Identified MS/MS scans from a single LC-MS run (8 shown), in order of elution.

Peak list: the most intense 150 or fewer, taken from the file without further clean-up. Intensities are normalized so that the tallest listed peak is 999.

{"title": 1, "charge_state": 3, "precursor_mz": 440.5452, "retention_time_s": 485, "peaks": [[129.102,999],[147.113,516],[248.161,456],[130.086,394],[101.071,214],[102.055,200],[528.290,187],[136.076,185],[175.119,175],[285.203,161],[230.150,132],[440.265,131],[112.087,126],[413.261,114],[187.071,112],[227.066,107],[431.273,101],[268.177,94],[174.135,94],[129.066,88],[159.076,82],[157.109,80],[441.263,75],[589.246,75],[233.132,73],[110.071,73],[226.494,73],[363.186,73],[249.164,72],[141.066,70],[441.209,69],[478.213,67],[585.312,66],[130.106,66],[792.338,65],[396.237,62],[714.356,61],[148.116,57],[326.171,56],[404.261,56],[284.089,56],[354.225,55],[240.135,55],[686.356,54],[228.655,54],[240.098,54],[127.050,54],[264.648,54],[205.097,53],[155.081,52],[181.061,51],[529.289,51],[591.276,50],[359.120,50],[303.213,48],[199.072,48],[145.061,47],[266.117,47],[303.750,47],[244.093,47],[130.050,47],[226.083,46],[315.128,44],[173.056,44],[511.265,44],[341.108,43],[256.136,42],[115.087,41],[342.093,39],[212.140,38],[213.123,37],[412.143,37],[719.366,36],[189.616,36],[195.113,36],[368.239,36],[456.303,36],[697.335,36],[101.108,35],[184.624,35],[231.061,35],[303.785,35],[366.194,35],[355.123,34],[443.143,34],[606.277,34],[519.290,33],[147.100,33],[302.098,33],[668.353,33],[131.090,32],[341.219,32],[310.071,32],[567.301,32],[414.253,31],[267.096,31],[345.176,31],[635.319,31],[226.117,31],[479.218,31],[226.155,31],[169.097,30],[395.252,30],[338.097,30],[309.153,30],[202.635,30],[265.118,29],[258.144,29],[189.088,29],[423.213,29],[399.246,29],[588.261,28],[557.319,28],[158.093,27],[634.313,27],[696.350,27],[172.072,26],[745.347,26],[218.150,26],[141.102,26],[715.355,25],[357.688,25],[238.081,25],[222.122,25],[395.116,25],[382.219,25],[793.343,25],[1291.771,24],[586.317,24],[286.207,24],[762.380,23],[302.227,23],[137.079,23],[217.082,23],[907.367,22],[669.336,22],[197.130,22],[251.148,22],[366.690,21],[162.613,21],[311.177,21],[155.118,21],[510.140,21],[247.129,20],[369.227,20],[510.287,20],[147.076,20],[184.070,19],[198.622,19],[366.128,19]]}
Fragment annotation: 147.113 = y1, 248.161 = y2, 363.186 = y3, 478.213 = y4, 606.277 = y5, 792.338 = y7, 907.367 = y8, 285.203 = b2, 413.261 = b3, 528.290 = b4, 264.648 = b4++, 585.312 = b5, 714.356 = b6, 129.102 = y1-H2O, 130.086 = y1-NH3, 230.150 = y2-H2O, 345.176 = y3-H2O, 588.261 = y5-H2O, 589.246 = y5-NH3, 268.177 = b2-NH3, 395.252 = b3-H2O, 396.237 = b3-NH3, 198.622 = b3-NH3++, 511.265 = b4-NH3, 256.136 = b4-NH3++, 567.301 = b5-H2O, 696.350 = b6-H2O, 697.335 = b6-NH3, 557.319 = a5, 686.356 = a6, 284.089 = N[+0.9840]GE-H2O internal, 302.098 = N[+0.9840]GE internal, 315.128 = GEQ internal, 359.120 = QDD internal, 101.071 = Q immonium, 101.108 = K immonium, 102.055 = E immonium, 112.087 = R-NH3 immonium, 130.106 = y1-H2O isotope, 131.090 = y1-NH3 isotope, 148.116 = y1 isotope, 249.164 = y2 isotope, 286.207 = b2 isotope, 479.218 = y4 isotope, 529.289 = b4 isotope, 586.317 = b5 isotope, 715.355 = b6 isotope, 793.343 = y7 isotope
Sequence: RKQN[+0.9840]GEQDDTK, 99%
Mods: deamidation on N4; Theoretical neutral mass: 1318.6113 Da

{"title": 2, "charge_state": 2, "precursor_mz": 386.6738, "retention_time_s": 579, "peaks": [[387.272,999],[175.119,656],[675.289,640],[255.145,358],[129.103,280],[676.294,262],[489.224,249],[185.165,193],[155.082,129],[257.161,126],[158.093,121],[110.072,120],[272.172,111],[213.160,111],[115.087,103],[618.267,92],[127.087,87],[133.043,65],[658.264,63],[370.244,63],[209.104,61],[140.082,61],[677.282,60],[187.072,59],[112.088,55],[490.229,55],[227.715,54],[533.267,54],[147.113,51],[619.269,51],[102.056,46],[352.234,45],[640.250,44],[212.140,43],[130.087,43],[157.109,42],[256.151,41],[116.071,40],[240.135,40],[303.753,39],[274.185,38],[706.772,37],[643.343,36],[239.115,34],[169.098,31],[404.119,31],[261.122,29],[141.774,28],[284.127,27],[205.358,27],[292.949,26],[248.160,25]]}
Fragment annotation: 175.119 = y1, 272.172 = y2, 489.224 = y4, 618.267 = y5, 675.289 = y6, 155.082 = b2, 284.127 = b3, 157.109 = y1-H2O, 158.093 = y1-NH3, 255.145 = y2-NH3, 658.264 = y6-NH3, 127.087 = a2, 187.072 = GE internal, 102.056 = E immonium, 112.088 = R-NH3 immonium, 133.043 = C(cam) immonium, 256.151 = y2-NH3 isotope, 490.229 = y4 isotope, 619.269 = y5 isotope, 676.294 = y6 isotope
Sequence: PGEGC[+57.0215]PR, 98%
Mods: carbamidomethylation on C5; Theoretical neutral mass: 771.3334 Da

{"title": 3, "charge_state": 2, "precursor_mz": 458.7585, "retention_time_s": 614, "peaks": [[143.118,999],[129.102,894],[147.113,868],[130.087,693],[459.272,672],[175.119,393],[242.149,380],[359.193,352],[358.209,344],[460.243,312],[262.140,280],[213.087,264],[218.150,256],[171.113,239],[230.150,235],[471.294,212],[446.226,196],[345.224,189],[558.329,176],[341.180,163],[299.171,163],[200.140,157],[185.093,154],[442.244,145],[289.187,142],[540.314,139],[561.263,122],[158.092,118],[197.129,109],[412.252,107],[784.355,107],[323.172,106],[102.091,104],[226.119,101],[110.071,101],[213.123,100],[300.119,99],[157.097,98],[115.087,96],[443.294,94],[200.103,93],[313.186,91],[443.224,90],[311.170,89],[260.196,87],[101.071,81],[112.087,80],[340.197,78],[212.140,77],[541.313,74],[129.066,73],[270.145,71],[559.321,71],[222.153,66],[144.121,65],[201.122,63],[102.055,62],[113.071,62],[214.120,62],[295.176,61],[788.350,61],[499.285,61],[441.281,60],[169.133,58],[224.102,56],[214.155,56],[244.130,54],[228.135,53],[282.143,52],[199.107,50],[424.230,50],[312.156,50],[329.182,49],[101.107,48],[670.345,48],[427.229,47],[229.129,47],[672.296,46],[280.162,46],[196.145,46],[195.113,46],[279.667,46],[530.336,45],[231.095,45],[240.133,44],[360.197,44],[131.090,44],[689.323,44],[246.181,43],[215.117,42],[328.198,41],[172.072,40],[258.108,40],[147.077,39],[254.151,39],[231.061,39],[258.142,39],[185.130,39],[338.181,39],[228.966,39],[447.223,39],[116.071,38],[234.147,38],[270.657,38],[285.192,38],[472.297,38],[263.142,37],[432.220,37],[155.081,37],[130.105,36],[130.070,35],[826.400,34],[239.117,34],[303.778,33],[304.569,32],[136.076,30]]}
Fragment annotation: 147.113 = y1, 260.196 = y2, 471.294 = y4, 558.329 = y5, 279.667 = y5++, 258.142 = b2, 359.193 = b3, 446.226 = b4, 129.102 = y1-H2O, 130.087 = y1-NH3, 540.314 = y5-H2O, 240.133 = b2-H2O, 341.180 = b3-H2O, 101.107 = a1, 230.150 = a2, 130.105 = y1-H2O isotope, 131.090 = y1-NH3 isotope, 360.197 = b3 isotope, 472.297 = y4 isotope, 541.313 = y5-H2O isotope
Sequence: KQ[+0.9840]TSNPIK, 85%; alternatively another sequence or form, 15%
Mods: deamidation on Q2; Theoretical neutral mass: 915.5025 Da

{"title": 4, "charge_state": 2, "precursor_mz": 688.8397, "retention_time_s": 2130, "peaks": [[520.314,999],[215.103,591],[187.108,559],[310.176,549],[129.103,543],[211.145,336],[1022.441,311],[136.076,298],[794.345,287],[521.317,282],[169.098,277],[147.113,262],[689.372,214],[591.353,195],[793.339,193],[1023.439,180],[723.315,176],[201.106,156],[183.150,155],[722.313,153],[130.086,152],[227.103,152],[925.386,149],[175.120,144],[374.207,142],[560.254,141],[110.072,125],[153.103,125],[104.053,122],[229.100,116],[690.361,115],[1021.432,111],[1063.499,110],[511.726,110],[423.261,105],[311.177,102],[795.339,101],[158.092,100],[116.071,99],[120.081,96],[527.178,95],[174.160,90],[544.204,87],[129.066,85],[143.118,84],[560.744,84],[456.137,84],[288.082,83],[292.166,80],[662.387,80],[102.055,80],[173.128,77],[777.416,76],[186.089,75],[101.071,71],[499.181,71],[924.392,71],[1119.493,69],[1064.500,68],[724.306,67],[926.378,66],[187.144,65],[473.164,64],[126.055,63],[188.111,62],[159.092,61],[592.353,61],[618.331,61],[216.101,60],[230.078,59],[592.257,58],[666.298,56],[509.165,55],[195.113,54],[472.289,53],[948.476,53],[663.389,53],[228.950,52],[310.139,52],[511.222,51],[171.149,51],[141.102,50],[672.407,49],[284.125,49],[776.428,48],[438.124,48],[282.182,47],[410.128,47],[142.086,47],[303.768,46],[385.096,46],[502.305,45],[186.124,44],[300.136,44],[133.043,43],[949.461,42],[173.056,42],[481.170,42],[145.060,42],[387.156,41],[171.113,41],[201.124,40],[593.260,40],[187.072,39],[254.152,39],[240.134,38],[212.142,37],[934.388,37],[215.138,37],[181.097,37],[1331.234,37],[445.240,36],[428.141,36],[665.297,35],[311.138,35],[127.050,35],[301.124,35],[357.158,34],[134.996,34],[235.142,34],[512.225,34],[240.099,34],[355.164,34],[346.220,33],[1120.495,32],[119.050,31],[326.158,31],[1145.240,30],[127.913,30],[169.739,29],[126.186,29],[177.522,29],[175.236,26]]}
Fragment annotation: 147.113 = y1, 310.176 = y2, 423.261 = y3, 520.314 = y4, 591.353 = y5, 662.387 = y6, 776.428 = y7, 948.476 = y9, 1063.499 = y10, 215.103 = b2, 129.103 = y1-H2O, 130.086 = y1-NH3, 292.166 = y2-H2O, 502.305 = y4-H2O, 187.108 = a2, 240.134 = AAP internal, 282.182 = APL internal, 288.082 = N[+0.9840]GD internal, 374.207 = PLY internal, 136.076 = Y immonium, 188.111 = a2 isotope, 311.177 = y2 isotope, 521.317 = y4 isotope, 592.353 = y5 isotope, 663.389 = y6 isotope, 1064.500 = y10 isotope
Sequence: VDVN[+0.9840]GDNAAPLYK, 85%; alternatively VDVNGDN[+0.9840]AAPLYK, 15%
Same sequence; the site is what is uncertain.
Mods: deamidation on N4; Theoretical neutral mass: 1375.6620 Da

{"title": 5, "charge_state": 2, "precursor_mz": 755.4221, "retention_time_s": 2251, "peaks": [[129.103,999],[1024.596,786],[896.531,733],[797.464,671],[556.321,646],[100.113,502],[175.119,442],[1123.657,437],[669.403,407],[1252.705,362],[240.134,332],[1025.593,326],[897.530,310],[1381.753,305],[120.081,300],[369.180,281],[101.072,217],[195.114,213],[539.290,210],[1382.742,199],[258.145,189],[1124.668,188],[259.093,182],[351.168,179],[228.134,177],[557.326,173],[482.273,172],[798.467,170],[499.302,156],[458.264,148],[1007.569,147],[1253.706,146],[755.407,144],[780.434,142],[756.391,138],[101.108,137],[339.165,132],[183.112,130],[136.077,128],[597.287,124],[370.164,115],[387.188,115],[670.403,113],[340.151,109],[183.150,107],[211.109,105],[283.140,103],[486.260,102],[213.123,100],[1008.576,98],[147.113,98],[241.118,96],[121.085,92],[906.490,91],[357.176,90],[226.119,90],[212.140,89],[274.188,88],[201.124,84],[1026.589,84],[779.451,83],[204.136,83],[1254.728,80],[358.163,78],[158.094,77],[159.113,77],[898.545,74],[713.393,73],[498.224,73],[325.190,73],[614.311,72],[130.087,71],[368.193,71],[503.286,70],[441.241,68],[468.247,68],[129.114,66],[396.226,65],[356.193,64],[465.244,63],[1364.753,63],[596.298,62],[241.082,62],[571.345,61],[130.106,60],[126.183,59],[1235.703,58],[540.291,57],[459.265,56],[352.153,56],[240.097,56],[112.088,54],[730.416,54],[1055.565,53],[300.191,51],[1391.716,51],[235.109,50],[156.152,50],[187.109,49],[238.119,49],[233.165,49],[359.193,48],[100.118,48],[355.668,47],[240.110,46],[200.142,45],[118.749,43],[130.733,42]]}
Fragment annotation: 175.119 = y1, 274.188 = y2, 499.302 = y4, 556.321 = y5, 669.403 = y6, 797.464 = y7, 896.531 = y8, 1024.596 = y9, 1123.657 = y10, 1252.705 = y11, 1381.753 = y12, 258.145 = b2, 387.188 = b3, 486.260 = b4, 614.311 = b5, 713.393 = b6, 158.094 = y1-NH3, 482.273 = y4-NH3, 539.290 = y5-NH3, 780.434 = y7-NH3, 1007.569 = y9-NH3, 240.134 = b2-H2O, 241.118 = b2-NH3, 369.180 = b3-H2O, 370.164 = b3-NH3, 468.247 = b4-H2O, 596.298 = b5-H2O, 597.287 = b5-NH3, 101.108 = a1, 359.193 = a3, 458.264 = a4, 226.119 = PQ internal, 228.134 = VQ internal, 241.082 = EE-H2O internal, 259.093 = EE internal, 283.140 = GPQ internal, 325.190 = PQV internal, 339.165 = EVQ-H2O internal, 340.151 = EEV-H2O internal, 356.193 = QVQ internal, 357.176 = EVQ internal, 358.163 = EEV internal, 396.226 = QLGP internal, 101.072 = Q immonium, 112.088 = R-NH3 immonium, 129.114 = R immonium, 459.265 = a4 isotope, 540.291 = y5-NH3 isotope, 557.326 = y5 isotope, 670.403 = y6 isotope, 798.467 = y7 isotope, 897.530 = y8 isotope, 1008.576 = y9-NH3 isotope, 1025.593 = y9 isotope, 1026.589 = y9 2nd isotope, 1124.668 = y10 isotope, 1253.706 = y11 isotope
Sequence: KEEVQVQLGPQVR, 99%
Mods: none; Theoretical neutral mass: 1508.8311 Da

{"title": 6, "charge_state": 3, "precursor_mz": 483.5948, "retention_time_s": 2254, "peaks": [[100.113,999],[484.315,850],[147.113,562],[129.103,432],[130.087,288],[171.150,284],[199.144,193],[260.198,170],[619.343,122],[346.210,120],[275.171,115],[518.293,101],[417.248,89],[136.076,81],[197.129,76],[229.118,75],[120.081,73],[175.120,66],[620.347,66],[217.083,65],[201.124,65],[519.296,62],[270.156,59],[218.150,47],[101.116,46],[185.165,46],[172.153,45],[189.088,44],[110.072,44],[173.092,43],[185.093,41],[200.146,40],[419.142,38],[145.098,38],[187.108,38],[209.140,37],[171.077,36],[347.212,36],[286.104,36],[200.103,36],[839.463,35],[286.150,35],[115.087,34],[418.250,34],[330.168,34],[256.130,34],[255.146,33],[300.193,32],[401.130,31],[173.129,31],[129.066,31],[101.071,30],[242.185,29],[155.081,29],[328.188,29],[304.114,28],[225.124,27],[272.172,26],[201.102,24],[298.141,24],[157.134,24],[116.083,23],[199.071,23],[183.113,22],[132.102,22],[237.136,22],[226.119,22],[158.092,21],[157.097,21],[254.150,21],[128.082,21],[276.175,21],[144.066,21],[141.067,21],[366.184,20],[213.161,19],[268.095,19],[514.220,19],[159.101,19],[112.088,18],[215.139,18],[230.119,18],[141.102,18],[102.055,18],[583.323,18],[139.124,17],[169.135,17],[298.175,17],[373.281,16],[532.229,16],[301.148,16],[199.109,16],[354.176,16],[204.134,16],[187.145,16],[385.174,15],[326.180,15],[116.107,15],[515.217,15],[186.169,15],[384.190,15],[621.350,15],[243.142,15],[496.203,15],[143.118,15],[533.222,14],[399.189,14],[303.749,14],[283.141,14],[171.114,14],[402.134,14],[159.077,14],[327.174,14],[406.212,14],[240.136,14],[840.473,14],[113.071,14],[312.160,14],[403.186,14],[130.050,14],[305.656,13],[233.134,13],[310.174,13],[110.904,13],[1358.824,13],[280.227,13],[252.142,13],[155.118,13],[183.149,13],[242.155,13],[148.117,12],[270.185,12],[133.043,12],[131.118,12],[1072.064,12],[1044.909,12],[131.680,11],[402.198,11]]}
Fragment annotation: 147.113 = y1, 218.150 = y2, 275.171 = y3, 346.210 = y4, 417.248 = y5, 518.293 = y6, 619.343 = y7, 310.174 = y7++, 199.144 = b2, 129.103 = y1-H2O, 130.087 = y1-NH3, 201.124 = y2-NH3, 171.150 = a2, 200.103 = AAG internal, 286.104 = DTS-H2O internal, 304.114 = DTS internal, 328.188 = VID internal, 330.168 = IDT internal, 403.186 = TSDV internal, 419.142 = DTSD internal, 148.117 = y1 isotope, 172.153 = a2 isotope, 200.146 = b2 isotope, 276.175 = y3 isotope, 347.212 = y4 isotope, 418.250 = y5 isotope, 519.296 = y6 isotope, 620.347 = y7 isotope, 621.350 = y7 2nd isotope
Sequence: VVIDTSDVTTAAGAK at M+1, 99%
Mods: none; Theoretical neutral mass: 1446.7566 Da

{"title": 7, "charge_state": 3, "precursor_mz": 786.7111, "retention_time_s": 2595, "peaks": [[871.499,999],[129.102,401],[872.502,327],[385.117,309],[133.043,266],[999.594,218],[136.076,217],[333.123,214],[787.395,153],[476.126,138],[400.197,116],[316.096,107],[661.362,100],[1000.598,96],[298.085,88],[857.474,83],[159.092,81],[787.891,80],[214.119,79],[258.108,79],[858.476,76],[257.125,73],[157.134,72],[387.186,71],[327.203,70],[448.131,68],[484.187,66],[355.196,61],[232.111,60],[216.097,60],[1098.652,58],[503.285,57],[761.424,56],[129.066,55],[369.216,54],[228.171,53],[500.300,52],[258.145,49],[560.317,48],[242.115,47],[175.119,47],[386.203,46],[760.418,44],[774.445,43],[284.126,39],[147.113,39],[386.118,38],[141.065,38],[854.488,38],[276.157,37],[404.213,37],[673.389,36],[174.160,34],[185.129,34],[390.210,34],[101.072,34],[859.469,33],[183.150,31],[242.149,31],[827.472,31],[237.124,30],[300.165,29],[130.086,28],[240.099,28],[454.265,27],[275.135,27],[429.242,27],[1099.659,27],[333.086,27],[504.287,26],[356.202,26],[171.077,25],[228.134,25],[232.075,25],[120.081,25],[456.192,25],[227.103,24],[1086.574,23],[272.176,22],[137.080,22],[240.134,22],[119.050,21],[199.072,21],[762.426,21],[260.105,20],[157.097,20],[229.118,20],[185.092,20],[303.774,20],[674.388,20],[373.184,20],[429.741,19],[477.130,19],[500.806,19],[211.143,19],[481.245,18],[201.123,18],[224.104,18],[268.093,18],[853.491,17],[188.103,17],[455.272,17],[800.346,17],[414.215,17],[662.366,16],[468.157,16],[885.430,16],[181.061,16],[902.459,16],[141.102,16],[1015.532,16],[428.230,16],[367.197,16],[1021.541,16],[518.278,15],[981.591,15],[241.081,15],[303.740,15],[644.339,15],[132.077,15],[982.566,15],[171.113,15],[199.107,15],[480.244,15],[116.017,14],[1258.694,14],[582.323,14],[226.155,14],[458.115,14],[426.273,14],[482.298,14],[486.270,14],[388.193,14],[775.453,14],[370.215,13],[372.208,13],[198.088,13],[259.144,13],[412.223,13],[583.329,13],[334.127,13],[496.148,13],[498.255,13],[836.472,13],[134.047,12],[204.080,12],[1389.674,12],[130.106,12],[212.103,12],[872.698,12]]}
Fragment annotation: 147.113 = y1, 276.157 = y2, 404.213 = y3, 503.285 = y4, 673.389 = y6, 760.418 = y7, 857.474 = y8, 429.242 = y8++, 216.097 = b2, 129.102 = y1-H2O, 130.086 = y1-NH3, 258.145 = y2-H2O, 386.203 = y3-H2O, 387.186 = y3-NH3, 372.208 = y7-NH3++, 198.088 = b2-H2O, 199.072 = b2-NH3, 188.103 = a2, 101.072 = Q immonium, 133.043 = C(cam) immonium, 136.076 = Y immonium, 130.106 = y1-H2O isotope, 134.047 = C(cam) immonium isotope, 137.080 = Y immonium isotope, 388.193 = y3-NH3 isotope, 429.741 = y8++ isotope, 504.287 = y4 isotope, 674.388 = y6 isotope, 761.424 = y7 isotope, 762.426 = y7 2nd isotope, 858.476 = y8 isotope
Sequence: TNC[+57.0215]DGYKPEGITYPSGIVQEK at M+2, 90%
Mods: carbamidomethylation on C3; Theoretical neutral mass: 2355.1053 Da

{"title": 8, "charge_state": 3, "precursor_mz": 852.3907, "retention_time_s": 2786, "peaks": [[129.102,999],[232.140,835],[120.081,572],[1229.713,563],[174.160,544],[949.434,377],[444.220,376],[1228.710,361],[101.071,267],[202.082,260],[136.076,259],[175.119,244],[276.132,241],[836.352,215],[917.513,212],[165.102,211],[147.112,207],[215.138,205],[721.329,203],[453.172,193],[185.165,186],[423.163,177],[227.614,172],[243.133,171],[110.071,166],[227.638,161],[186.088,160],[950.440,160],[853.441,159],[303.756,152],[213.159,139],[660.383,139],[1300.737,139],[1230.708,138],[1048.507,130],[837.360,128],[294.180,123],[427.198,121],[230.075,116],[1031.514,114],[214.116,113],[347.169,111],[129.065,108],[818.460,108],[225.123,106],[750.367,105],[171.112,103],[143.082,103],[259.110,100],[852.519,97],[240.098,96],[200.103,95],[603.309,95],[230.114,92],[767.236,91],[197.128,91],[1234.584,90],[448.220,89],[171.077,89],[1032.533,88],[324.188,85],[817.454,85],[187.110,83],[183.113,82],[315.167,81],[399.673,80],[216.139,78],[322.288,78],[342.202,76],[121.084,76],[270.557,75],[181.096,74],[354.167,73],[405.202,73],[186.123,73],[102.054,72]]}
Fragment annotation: 175.119 = y1, 232.140 = y2, 347.169 = y3, 444.220 = y4, 721.329 = y6, 836.352 = y7, 1048.507 = y9, 187.110 = b2, 448.220 = b4, 949.434 = b9, 427.198 = y4-NH3, 230.114 = TAG internal, 101.071 = Q immonium, 102.054 = E immonium, 120.081 = F immonium, 136.076 = Y immonium, 121.084 = F immonium isotope, 837.360 = y7 isotope, 950.440 = b9 isotope
Sequence: VSNFTGEDVNSTAGQVIDNYPN[+0.9840]GR, 90%
Mods: deamidation on N22; Theoretical neutral mass: 2554.1572 Da

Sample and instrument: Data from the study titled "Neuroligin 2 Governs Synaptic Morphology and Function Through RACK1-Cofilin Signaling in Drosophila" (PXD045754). The sample analysed here came from Drosophila melanogaster. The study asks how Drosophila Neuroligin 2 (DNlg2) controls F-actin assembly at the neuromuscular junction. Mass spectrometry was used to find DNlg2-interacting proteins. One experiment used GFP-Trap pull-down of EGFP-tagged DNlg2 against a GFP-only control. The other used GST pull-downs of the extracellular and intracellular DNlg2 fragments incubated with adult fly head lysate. Experimental condition: extract: affinity pull-down. The enzyme used for digestion was trypsin. Which instrument and fragmentation? Q Exactive and HCD.